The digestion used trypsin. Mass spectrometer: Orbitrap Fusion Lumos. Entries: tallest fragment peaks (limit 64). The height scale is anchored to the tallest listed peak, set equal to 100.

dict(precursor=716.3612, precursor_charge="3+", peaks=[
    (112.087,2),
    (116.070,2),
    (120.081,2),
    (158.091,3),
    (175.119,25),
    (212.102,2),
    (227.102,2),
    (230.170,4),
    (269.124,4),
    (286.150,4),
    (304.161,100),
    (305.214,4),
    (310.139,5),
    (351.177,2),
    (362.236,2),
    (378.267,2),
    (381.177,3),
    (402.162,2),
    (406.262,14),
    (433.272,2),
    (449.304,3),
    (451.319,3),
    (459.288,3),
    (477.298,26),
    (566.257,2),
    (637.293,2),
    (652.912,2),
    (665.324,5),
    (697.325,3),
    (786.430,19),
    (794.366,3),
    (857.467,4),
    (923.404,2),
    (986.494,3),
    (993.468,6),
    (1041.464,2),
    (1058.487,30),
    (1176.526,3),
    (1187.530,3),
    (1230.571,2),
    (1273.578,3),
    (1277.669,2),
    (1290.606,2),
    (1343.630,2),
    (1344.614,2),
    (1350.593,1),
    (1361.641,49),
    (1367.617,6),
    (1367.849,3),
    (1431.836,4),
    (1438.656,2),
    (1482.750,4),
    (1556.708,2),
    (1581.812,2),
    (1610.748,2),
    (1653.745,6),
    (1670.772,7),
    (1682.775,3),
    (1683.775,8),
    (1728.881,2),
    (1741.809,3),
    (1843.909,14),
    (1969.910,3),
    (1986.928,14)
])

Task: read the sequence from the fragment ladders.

For precursor m/z 716.3612 and charge 3+: neutral mass 2146.062 Da.

y ions read from the C-terminal end; the starting point is water plus a proton (19.018):
y1 175.119: +156.101 = R
y2 304.161: +129.042 = E
y4 566.257: +262.096 = tentatively D + F, or M + M, order unknown
y5 665.324: +99.067 = V
y6 794.366: +129.042 = E
y7 923.404: +129.038 = E
y 1290.606: +367.202 = residues left unassigned
y 1361.641: +71.035 = A
y 1670.772: +309.131 = residues left unassigned
y 1741.809: +71.037 = A
The whole peptide (MH+) lies 405.26 above the last y ion, matching T with the terminal +304.21

b ladder, starting at 1.007 for a proton, read from the N-terminus:
b1 406.262: +405.255 = T with the terminal +304.21
b2 477.298: +71.036 = A
b 786.430: +309.132 = residues left unassigned
b 857.467: +71.037 = A
b 1482.750: +625.283 = residues left unassigned
b 1581.812: +99.062 = V
b 1728.881: +147.069 = F
b 1843.909: +115.028 = D
The gap from the last b ion to the whole peptide (MH+, less water) is 285.15, which corresponds to tentatively E + R, or V + W, order unknown

Putting the steps together: (tmtpro)-TA{309.132}A{367.202}EEVFDER. This is not a full sequence.

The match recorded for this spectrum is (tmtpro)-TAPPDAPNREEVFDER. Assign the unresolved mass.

PPD weighs 309.132, for the gap of 309.132.
PNR weighs 367.197, for the gap of 367.202.
The peptide's calculated mass is 2146.062 Da.

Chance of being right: 99%
Peak annotations:
immonium R-NH3: 112.087
immonium F: 120.081
y1-NH3: 158.091
y1: 175.119
internal PN: 212.102
y2-H2O: 286.150
y2: 304.161
cleaved tag: 305.214
internal PPD: 310.139
a1: 378.267
internal APPD: 381.177
y3-NH3: 402.162
b1: 406.262
a2: 449.304
b2-H2O: 459.288
b2: 477.298
y4: 566.257
y10-NH3²⁺: 637.293
y5: 665.324
b5: 786.430
y6: 794.366
b6: 857.467
y7: 923.404
y9-NH3: 1176.526
y10-NH3: 1273.578
y10: 1290.606
y11-H2O: 1343.630
y11-NH3: 1344.614
y11: 1361.641
b11: 1482.750
b12: 1581.812
y14-NH3: 1653.745
y14: 1670.772
b13: 1728.881
y15: 1741.809
b14: 1843.909